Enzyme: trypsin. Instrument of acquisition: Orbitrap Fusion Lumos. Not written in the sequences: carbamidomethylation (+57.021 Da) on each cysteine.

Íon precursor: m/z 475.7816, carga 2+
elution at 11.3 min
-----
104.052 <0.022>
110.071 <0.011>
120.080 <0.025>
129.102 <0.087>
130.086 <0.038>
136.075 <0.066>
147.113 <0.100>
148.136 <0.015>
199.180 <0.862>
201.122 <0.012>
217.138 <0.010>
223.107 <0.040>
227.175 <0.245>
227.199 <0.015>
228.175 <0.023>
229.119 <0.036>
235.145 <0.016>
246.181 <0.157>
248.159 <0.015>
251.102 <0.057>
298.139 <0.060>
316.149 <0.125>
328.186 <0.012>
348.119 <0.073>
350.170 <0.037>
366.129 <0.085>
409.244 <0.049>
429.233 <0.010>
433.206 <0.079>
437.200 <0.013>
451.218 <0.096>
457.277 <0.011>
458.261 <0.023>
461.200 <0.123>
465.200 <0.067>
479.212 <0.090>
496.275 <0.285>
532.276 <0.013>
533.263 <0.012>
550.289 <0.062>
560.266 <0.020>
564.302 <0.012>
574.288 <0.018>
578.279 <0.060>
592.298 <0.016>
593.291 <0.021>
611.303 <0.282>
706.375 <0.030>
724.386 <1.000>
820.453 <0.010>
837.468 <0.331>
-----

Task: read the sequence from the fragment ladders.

The neutral mass is 949.549 Da for the 2+ precursor at m/z 475.7816.

For the y series, read from the C-terminus and start from water plus a proton (19.018):
y1 147.113: +128.095 = K
y2 246.181: +99.068 = V
y3 409.244: +163.063 = Y
y4 496.275: +87.031 = S
y5 611.303: +115.028 = D
y6 724.386: +113.083 = L/I
y7 837.468: +113.082 = L/I
Last y ion to MH+: 113.09 = L/I

This spectrum was matched to LLLDSYVK, which has a computed mass of 949.548 Da. Caveat: nothing in these steps tells L from I.

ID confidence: almost certain
Marked peaks: 129.102 y1-H2O | 130.086 y1-NH3 | 136.075 imm(Y) | 147.113 y1 | 199.180 a2 | 201.122 int LD-CO | 223.107 int SY-CO | 227.175 b2 | 229.119 int LD | 246.181 y2 | 251.102 int SY | 298.139 int LDS-H2O | 316.149 int LDS | 348.119 int DSY-H2O | 350.170 int SYV | 366.129 int DSY | 409.244 y3 | 429.233 int LLDS | 465.200 int DSYV | 479.212 int LDSY | 496.275 y4 | 593.291 y5-H2O | 611.303 y5 | 706.375 y6-H2O | 724.386 y6 | 837.468 y7